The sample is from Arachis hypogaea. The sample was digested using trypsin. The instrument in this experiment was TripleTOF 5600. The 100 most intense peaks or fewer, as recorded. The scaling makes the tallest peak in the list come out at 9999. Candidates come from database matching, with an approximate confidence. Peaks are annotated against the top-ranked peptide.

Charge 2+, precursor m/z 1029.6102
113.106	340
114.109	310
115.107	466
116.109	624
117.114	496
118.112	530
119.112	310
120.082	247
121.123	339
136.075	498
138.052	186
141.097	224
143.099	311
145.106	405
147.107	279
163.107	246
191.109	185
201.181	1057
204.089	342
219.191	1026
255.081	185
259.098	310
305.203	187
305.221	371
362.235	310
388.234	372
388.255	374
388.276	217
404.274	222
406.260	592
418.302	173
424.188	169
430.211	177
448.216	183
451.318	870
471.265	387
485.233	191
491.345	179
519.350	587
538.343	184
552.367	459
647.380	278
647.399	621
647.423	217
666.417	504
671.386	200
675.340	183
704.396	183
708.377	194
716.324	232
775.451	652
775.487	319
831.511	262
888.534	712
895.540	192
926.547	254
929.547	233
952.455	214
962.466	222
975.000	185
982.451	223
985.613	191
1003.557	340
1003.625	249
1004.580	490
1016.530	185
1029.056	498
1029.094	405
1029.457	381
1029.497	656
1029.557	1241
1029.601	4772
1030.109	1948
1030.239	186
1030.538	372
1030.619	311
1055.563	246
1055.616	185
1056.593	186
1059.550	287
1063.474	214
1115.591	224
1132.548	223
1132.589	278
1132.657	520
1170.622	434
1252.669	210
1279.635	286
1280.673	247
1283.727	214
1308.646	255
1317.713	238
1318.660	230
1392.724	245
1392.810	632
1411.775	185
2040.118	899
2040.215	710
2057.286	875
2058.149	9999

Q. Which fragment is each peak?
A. y1 (451.318) | y2 (552.367) | y3 (666.417) | y5 (926.547) | y6 (1055.616) | y7 (1170.622) | y8 (1283.727) | y9 (1411.775) | b1 (406.260) | b2 (519.350) | b3 (647.399) | b4 (775.451) | b5 (888.534) | b6 (1003.557) | b7-NH3 (1115.591) | a2 (491.345) | reporter ion (113.106) | reporter ion (114.109) | reporter ion (115.107) | reporter ion (116.109) | reporter ion (117.114) | reporter ion (118.112) | reporter ion (119.112) | reporter ion (121.123)

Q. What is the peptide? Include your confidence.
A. [+304.2054]-TLQQIDEFLNTK[+304.2054]
Assignment confidence: high, 99%
Not ruled out: nothing close

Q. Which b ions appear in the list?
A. b1, b2, b3, b4, b5 and b6.

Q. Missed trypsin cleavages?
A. Missed cleavages: none.